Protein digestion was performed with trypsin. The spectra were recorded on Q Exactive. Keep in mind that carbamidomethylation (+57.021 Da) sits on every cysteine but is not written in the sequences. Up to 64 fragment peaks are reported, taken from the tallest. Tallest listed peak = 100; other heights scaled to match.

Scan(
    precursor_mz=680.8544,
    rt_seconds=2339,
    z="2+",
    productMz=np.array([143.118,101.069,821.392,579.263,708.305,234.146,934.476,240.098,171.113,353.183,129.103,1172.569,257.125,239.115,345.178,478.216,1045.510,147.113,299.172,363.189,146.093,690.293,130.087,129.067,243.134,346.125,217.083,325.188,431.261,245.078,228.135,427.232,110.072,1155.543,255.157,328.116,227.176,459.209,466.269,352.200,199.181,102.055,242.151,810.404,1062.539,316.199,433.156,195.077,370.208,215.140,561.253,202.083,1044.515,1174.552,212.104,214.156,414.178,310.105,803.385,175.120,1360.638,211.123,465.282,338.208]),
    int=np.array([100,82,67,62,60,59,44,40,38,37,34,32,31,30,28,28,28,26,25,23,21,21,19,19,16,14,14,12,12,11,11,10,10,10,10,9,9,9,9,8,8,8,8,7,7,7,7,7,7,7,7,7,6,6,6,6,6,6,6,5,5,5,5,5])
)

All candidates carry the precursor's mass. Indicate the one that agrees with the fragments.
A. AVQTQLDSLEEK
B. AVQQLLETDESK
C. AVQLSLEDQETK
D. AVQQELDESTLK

Option: B; peptide: AVQQLLETDESK.

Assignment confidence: 0.99
Ion assignments: {"y1": 147.113, "y2": 234.146, "y3": 363.189, "y4": 478.216, "y5": 579.263, "y6": 708.305, "y7": 821.392, "y8": 934.476, "y9": 1062.539, "b2": 171.113, "b3": 299.172, "b4": 427.232, "y1-H2O": 129.103, "y1-NH3": 130.087, "y3-H2O": 345.178, "y5-H2O": 561.253, "y6-H2O": 690.293, "y7-H2O": 803.385, "y9-H2O": 1044.515, "y9-NH3": 1045.510, "a2": 143.118, "internal-LL-CO": 199.181, "internal-QL-CO": 214.156, "internal-LE-CO": 215.140, "internal-TD": 217.083, "internal-LL": 227.176, "internal-VQ": 228.135, "internal-QL": 242.151, "internal-LE": 243.134, "internal-DE": 245.078, "internal-QQ": 257.125, "internal-ETD-H2O": 328.116, "internal-ETD": 346.125, "internal-QQL": 370.208, "internal-TDES": 433.156, "internal-LETD": 459.209, "Imm-E": 102.055}